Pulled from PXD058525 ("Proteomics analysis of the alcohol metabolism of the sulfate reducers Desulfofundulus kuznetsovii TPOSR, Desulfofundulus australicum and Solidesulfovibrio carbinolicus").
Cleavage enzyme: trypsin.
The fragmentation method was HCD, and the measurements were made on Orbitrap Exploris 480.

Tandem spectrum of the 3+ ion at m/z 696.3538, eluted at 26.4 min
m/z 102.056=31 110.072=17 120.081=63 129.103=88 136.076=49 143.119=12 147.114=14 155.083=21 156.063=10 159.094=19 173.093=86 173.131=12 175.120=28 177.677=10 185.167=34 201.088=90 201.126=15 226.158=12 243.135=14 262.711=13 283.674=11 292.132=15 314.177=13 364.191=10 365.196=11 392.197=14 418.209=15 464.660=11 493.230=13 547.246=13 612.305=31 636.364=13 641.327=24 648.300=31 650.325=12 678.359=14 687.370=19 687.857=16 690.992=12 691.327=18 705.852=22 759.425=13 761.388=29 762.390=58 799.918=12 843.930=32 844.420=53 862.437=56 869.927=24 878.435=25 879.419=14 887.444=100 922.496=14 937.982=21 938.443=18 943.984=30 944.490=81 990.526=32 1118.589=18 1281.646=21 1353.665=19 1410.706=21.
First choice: AELSYLEYQKTLTENER 99%
Chemical formula: C91H143N23O33 | Intensity explained: 57% | Bond coverage: 14 of 16 | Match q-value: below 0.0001 | From protein: Outer membrane protein assembly factor BamD (C3Y92_10390, A0A4V0YQV4) | Protein positions: 214-230 | Precursor neutral mass: 2086.040 Da | Order taken from the database: A1-E2, N15-E16
Fragment matches: Imm-E = 102.06, Imm-Y = 136.08, a2 = 173.09, internal LS-CO = 173.13, y1 = 175.12, b2 = 201.09, internal LS = 201.13, internal EL = 243.14, internal YQ = 292.13, b3 = 314.18, internal LSY = 364.19, y3 = 418.21, internal ELSY = 493.23, y4 = 547.25, y10^2 = 641.33, y5 = 648.30, y11^2 = 705.85, y6 = 761.39, y12^2 = 762.39, y13^2 = 843.93, y7-H2O = 844.42, y7 = 862.44, y14-H2O^2 = 878.44, y14^2 = 887.44, y15^2 = 943.98, y8 = 990.53, y9 = 1118.59, y10 = 1281.65, y11 = 1410.71